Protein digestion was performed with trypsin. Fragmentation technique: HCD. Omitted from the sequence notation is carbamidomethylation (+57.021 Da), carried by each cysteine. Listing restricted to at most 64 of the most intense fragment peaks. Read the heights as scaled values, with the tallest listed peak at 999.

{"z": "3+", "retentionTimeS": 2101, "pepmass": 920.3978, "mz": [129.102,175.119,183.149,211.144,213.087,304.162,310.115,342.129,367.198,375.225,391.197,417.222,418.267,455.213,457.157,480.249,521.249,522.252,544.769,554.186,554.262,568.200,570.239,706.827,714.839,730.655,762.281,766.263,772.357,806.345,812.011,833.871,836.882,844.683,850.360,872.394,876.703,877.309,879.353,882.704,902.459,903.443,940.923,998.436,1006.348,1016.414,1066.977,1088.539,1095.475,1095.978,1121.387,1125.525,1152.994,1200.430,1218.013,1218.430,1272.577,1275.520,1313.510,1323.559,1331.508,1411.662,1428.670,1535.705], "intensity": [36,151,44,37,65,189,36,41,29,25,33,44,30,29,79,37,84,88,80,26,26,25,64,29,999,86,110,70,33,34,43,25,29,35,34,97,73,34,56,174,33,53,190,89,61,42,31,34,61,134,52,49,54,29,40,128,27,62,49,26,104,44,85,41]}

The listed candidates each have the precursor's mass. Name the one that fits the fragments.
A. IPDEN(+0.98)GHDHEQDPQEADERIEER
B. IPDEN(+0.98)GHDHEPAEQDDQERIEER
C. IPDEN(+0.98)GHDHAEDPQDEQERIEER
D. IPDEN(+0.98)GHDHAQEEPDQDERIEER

C

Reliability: 99%
Interpreted peaks: 175.119 -> y1 | 183.149 -> a2 | 211.144 -> b2 | 213.087 -> internal-PD | 304.162 -> y2 | 310.115 -> internal-N(+0.98)GH | 342.129 -> internal-PDE | 455.213 -> b4 | 457.157 -> internal-PDEN(+0.98) | 480.249 -> y7^2 | 544.769 -> y8^2 | 570.239 -> b5 | 714.839 -> y11^2 | 772.357 -> y12^2 | 812.011 -> y20^3 | 836.882 -> y13^2 | 872.394 -> y14^2 | 879.353 -> b8 | 882.704 -> y22^3 | 940.923 -> y15^2 | 998.436 -> y16^2 | 1016.414 -> b9 | 1066.977 -> y17^2 | 1088.539 -> y8 | 1095.475 -> y18^2 | 1095.978 -> y18^2 iso1 | 1152.994 -> y19^2 | 1313.510 -> b12-H2O | 1323.559 -> y22^2 | 1331.508 -> b12 | 1411.662 -> y11-NH3 | 1428.670 -> y11